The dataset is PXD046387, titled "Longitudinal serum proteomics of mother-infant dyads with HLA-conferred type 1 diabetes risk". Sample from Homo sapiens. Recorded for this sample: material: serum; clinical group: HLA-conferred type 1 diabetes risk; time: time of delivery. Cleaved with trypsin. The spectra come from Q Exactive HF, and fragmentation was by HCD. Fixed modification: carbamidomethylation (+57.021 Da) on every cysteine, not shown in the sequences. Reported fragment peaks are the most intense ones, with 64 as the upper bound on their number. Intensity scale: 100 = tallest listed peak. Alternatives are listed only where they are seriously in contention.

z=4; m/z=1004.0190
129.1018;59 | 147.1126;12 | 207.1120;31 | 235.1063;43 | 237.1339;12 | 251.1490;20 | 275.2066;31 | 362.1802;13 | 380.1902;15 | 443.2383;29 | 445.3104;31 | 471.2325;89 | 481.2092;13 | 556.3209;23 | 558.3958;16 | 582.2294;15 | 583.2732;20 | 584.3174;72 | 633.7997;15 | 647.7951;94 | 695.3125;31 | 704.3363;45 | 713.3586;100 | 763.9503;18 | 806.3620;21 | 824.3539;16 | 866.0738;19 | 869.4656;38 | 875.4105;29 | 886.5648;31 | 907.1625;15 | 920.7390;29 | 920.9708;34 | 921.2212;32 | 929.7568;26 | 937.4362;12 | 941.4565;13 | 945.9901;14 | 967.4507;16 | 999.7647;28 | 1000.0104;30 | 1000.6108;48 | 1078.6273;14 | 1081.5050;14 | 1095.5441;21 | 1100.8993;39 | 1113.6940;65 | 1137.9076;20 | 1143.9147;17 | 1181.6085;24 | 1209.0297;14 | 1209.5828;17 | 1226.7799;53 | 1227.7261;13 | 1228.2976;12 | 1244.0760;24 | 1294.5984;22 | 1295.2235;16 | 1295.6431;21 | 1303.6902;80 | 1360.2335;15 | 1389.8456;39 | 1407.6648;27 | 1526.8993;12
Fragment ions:
y1-H2O: 129.1018
y1: 147.1126
a2: 207.1120
b2: 235.1063
internal-VH: 237.1339
internal-HL: 251.1490
y2: 275.2066
internal-HLE-H2O: 362.1802
internal-HLE: 380.1902
a4: 443.2383
y4: 445.3104
b4: 471.2325
a5: 556.3209
y5: 558.3958
internal-PMSHE: 582.2294
b10(2+): 583.2732
b5: 584.3174
b11(2+): 647.7951
internal-PMSHEL: 695.3125
b12(2+): 704.3363
b6: 713.3586
y14(2+): 763.9503
y24(3+): 869.4656
b23(3+): 875.4105
y9: 886.5648
y25(3+): 907.1625
b24(3+): 929.7568
b8: 941.4565
b25(3+): 967.4507
precursor-NH3(4+): 999.7647
precursor-NH3(4+) M+1: 1000.0104
y10: 1000.6108
y30(3+): 1100.8993
y11: 1113.6940
y31(3+): 1143.9147
y32(3+): 1181.6085
y12: 1226.7799
b22(2+): 1244.0760
y24(2+): 1303.6902
y25(2+): 1360.2335
y13: 1389.8456
b12: 1407.6648
y14: 1526.8993
Top hit: SFVHLEPMSHELPCGHTQTVQAHYILNGGTLLGLKK, very strong
PTMs: only the fixed ones
Bonds covered: 18 of 35
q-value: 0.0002
Taxon: Homo sapiens
Precursor neutral mass: 4012.047 Da
Stretches of unproven order: S1-F2, V3-H4, P7-M8, S9-H10, P13-A22, G28-L31, G33-L34